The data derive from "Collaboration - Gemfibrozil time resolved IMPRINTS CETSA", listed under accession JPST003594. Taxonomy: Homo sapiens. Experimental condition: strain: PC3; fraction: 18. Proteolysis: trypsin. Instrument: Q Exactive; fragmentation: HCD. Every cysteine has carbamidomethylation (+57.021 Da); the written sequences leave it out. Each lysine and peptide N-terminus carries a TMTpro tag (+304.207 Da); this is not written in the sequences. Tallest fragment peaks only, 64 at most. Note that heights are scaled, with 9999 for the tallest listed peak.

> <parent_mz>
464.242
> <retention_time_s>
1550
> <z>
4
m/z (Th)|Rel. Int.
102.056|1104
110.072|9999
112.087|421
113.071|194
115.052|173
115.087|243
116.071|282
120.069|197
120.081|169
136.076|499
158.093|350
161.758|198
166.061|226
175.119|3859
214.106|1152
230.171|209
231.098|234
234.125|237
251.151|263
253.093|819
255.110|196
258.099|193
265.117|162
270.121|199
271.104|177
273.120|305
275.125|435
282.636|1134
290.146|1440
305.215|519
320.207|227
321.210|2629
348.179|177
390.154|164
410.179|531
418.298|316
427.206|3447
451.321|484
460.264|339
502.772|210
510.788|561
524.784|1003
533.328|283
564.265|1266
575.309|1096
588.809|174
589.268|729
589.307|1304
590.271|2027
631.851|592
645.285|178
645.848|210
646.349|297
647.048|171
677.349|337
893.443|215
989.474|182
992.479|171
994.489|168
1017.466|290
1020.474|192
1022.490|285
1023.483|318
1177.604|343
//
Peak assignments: 110.072 (imm(H)); 175.119 (y1); 427.206 (y3); 290.146 (y2); 589.307 (b7(2+)); 564.265 (y4); 214.106 (y3(2+)); 282.636 (y4(2+)); 102.056 (imm(E)); 524.784 (b6(2+)); 253.093 (int. HD); 410.179 (y3-17); 305.215 (intact tag); 275.125 (int. HH); 112.087 (imm(R-17)); 158.093 (y1-17); 1177.604 (b7); 460.264 (b5(2+)); 677.349 (y5); 418.298 (b1); 273.120 (y2-17); 646.349 (b8(2+) 13C); 533.328 (b2); 251.151 (int. LH); 231.098 (int. ET); 645.848 (b8(2+)); 390.154 (int. HHD)
Call: LDRETEELHHDR (prob. 99%)
Modified residues: only the fixed ones; Matched intensity: 69%; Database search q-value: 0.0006; Species: Homo sapiens; Measured neutral mass: 1852.939 Da